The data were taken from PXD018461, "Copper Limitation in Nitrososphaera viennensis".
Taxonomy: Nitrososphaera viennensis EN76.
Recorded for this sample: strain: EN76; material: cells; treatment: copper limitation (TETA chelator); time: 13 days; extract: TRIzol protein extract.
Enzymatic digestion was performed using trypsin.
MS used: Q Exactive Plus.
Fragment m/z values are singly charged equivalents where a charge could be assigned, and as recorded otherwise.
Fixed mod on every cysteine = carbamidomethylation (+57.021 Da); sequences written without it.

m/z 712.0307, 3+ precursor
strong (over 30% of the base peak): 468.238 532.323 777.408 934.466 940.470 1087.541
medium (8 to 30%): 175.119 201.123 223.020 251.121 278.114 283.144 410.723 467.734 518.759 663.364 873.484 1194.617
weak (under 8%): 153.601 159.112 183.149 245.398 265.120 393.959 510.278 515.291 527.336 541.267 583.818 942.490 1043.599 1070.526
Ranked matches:
  RLKEYEDIFYNMPLFR (0.99)
PTMs: none
Calculated mass: 2133.0717 Da
Mass error: -0.7 ppm
Explained intensity: 78%
Bonds covered: 8 of 15
Protein match: NADH-quinone oxidoreductase subunit D (nuoD, A0A060HPD0)
Location: 201-216
Protein's organism: Nitrososphaera viennensis
Neutral mass: 2133.070 Da
Residues the ladder does not order: R1-E4, Y5-D7, P13-F15
Peak assignments: {"175.12": "y1", "532.32": "y4", "663.36": "y5", "777.41": "y6", "940.47": "y7", "1087.54": "y8", "527.34": "b4", "934.47": "b7", "467.73": "b7++", "1194.62": "b9", "278.11": "internal YN", "468.24": "b7++ 13C"}